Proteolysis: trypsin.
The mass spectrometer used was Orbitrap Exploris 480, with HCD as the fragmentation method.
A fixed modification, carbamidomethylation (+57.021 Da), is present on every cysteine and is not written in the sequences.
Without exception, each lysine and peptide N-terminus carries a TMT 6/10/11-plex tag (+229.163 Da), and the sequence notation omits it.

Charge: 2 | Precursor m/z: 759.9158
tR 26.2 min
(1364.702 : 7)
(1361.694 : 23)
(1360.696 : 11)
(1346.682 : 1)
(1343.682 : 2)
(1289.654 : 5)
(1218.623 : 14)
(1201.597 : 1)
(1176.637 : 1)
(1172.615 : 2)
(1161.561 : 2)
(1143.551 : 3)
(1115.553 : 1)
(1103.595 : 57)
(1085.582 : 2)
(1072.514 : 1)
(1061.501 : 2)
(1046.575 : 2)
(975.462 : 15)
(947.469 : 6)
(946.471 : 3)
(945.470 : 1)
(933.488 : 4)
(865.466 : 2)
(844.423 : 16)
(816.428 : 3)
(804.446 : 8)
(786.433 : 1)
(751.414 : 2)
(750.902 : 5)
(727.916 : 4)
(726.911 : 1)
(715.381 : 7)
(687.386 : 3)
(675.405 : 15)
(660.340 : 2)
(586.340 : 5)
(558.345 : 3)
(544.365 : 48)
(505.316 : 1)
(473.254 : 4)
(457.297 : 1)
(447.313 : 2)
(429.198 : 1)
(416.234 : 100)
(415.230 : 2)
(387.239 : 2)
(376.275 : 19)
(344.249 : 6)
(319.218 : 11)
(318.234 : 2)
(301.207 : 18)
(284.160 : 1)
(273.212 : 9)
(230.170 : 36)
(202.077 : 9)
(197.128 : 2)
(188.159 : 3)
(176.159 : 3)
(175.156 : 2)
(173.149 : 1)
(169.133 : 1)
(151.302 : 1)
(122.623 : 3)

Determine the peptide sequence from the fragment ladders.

The precursor ion (m/z 759.9158, charge 2+) has a neutral mass of 1517.817 Da.

From the C-terminus, the y series, with water plus one proton (19.018) as its origin:
y1 376.275: +357.257 = K(+229.16)
y2 447.313: +71.038 = A
y3 544.365: +97.052 = P
y4 675.405: +131.040 = M
y5 804.446: +129.041 = E
y6 933.488: +129.042 = E
y7 1046.575: +113.087 = L/I
y8 1103.595: +57.020 = G
y9 1218.623: +115.028 = tentatively D
Step from the final y ion to the whole peptide (MH+): 300.20 = A with the terminal +229.16

Starting from a proton (1.007), the b series reads from the N-terminus:
b1 301.207: +300.200 = A with the terminal +229.16
b2 416.234: +115.027 = tentatively D
b3 473.254: +57.020 = G
b4 586.340: +113.086 = L/I
b5 715.381: +129.041 = E
b6 844.423: +129.042 = E
b7 975.462: +131.039 = M
b8 1072.514: +97.052 = P
b9 1143.551: +71.037 = A
Interval from the last b ion to the full peptide (MH+ less H2O): 357.26 = K(+229.16)

That gives A[gap 115.027]GLEEMPAK; these steps do not settle the rest. Read L as L or I.

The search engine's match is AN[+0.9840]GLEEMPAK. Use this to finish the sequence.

The gap of 115.027 is N[+0.9840], calculated 115.027.
Its calculated mass is 1517.817 Da, and the precursor gives 1517.817.

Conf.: secure, 99%
Fragment ions:
230.170: tag ion
273.212: a1
301.207: b1
376.275: y1
416.234: b2
429.198: int. GLEE
447.313: y2
473.254: b3
544.365: y3
558.345: a4
586.340: b4
675.405: y4
687.386: a5
715.381: b5
750.902: precursor-H2O 2+
786.433: y5-H2O
804.446: y5
816.428: a6
844.423: b6
933.488: y6
947.469: a7
975.462: b7
1046.575: y7
1072.514: b8
1085.582: y8-H2O
1103.595: y8
1115.553: a9
1143.551: b9
1201.597: y9-NH3
1218.623: y9